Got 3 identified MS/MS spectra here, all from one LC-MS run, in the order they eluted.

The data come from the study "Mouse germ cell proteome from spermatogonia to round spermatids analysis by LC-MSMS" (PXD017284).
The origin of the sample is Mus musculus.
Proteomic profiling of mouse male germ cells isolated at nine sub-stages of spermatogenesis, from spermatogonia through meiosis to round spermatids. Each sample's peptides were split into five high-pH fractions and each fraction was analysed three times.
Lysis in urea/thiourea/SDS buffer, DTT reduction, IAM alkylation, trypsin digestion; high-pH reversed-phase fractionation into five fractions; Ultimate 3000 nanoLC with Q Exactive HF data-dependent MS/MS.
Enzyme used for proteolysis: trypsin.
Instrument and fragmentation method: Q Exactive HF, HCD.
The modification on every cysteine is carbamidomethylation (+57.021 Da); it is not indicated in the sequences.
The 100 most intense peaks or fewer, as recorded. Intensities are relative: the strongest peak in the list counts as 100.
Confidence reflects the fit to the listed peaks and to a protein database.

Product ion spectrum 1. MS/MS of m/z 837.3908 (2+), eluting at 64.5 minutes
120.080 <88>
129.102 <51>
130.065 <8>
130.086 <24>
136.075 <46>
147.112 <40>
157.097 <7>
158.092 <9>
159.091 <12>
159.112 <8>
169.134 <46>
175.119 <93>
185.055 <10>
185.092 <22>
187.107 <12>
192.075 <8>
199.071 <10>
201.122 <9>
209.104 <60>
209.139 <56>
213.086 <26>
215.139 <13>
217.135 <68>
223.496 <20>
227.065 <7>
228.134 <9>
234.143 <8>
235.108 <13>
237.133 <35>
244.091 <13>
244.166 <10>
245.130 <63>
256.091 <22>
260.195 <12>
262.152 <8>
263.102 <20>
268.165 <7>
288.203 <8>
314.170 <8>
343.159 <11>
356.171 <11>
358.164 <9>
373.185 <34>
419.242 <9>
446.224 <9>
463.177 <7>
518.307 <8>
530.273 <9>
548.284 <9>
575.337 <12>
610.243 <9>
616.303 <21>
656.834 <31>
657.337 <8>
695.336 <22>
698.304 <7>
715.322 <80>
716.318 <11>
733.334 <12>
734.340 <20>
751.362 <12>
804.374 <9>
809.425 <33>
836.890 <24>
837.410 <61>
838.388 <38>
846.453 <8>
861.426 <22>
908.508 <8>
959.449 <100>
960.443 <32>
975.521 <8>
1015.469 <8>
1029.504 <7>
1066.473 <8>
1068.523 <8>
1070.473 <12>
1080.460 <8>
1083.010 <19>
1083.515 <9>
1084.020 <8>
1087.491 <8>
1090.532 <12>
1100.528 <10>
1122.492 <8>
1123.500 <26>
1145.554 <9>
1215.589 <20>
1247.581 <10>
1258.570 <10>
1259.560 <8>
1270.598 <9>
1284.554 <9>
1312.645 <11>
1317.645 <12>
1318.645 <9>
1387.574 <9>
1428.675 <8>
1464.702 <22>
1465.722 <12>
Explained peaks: 120.080 immonium F | 129.102 y1-H2O | 130.086 y1-NH3 | 147.112 y1 | 228.134 b2 | 244.166 y2 | 314.170 y3-NH3 | 343.159 b3 | 358.164 y7^2 | 373.185 int(PFQ) | 446.224 y4 | 698.304 b6-NH3 | 715.322 y7 | 959.449 b8 | 1070.473 y10-NH3 | 1087.491 y10
Possible peptides:
* LNDPFQPFPGN[+0.9840]DSPK (95%)
PTMs: deamidation on N11
Precursor error: -3.7 ppm

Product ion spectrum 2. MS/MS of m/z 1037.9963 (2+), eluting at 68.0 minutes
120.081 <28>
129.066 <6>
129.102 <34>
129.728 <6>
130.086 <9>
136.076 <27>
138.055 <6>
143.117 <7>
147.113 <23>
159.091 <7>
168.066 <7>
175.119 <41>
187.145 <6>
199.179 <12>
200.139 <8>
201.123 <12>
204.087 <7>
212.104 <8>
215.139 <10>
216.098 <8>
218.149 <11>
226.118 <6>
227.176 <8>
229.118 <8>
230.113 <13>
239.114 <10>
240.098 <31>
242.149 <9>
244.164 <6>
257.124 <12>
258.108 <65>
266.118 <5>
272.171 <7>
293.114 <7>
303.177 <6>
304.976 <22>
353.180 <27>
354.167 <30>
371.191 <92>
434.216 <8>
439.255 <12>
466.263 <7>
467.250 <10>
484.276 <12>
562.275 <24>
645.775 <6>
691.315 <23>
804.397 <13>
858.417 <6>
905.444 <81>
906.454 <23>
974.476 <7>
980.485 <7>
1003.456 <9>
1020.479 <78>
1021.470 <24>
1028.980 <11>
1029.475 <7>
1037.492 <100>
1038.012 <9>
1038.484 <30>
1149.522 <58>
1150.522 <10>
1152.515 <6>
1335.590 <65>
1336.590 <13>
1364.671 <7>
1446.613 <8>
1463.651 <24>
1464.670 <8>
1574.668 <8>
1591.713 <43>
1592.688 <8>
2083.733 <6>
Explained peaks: 159.091 immonium W | 175.119 y1 | 187.145 int(TI-CO) | 199.179 int(LI-CO) | 215.139 int(TI) | 227.176 int(LI) | 230.113 a2 | 240.098 b2-H2O | 242.149 int(IQ) | 257.124 int(QQ) | 258.108 b2 | 303.177 y2 | 353.180 b3-H2O | 354.167 b3-NH3 | 371.191 b3 | 434.216 y3 | 466.263 b4-H2O | 467.250 b4-NH3 | 484.276 b4 | 562.275 y4 | 691.315 y5 | 804.397 y6 | 905.444 y7 | 906.454 y7 isotope | 1003.456 y8-NH3 | 1020.479 y8 | 1028.980 precursor-H2O^2 | 1029.475 precursor-H2O^2 isotope | 1149.522 y9 | 1150.522 y9 isotope | 1152.515 b9-H2O | 1335.590 y10 | 1336.590 y10 isotope | 1446.613 y11-NH3 | 1463.651 y11 | 1574.668 y12-NH3 | 1591.713 y12
Possible peptides:
* QELIQQWEN[+0.9840]TIEQMQR (99%)
PTMs: deamidation on N9
Precursor error: -0.4 ppm

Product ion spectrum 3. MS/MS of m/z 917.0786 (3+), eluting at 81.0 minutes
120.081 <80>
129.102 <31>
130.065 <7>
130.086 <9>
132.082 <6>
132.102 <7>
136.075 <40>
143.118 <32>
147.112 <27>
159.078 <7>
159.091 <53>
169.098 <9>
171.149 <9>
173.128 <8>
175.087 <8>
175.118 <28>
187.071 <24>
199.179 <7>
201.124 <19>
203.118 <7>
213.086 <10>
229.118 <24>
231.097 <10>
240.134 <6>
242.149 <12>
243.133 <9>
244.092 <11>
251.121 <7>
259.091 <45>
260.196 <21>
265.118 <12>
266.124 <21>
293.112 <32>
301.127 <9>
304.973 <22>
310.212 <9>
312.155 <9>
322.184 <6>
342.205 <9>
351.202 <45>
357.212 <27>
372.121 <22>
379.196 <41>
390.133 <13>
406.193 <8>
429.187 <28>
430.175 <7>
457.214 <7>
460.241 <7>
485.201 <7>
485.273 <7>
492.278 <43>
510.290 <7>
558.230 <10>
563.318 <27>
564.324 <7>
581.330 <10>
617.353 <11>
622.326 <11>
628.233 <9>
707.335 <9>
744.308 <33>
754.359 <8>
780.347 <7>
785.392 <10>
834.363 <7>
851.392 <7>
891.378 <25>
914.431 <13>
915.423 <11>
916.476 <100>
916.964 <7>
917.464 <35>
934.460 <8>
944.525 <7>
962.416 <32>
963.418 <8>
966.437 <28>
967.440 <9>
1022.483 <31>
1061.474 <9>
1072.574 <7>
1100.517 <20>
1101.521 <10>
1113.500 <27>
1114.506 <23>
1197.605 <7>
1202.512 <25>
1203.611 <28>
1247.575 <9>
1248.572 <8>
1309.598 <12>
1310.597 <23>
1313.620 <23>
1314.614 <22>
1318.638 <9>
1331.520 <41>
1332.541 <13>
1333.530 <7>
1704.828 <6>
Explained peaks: 120.081 immonium F | 132.102 y1 | 136.075 immonium Y | 159.091 immonium W | 242.149 y3-H2O | 357.212 y4 | 379.196 b4-H2O | 429.187 int(YHQ) | 430.175 int(EYH) | 485.273 y5 | 492.278 b5-H2O | 510.290 b5 | 558.230 int(EYHQ) | 563.318 b6-H2O | 564.324 b6-H2O isotope | 581.330 b6 | 622.326 y6 | 785.392 y7 | 851.392 y15-NH3^2 | 914.431 y8 | 915.423 b9 | 1100.517 y9 | 1101.521 y9 isotope | 1202.512 b12 | 1247.575 y10 | 1248.572 y10 isotope | 1318.638 y11 | 1331.520 b13
Possible peptides:
* EPGLLASCSDDGEVAFWEYHQPAGL as its M+1 isotope (99%)
PTMs: only the fixed ones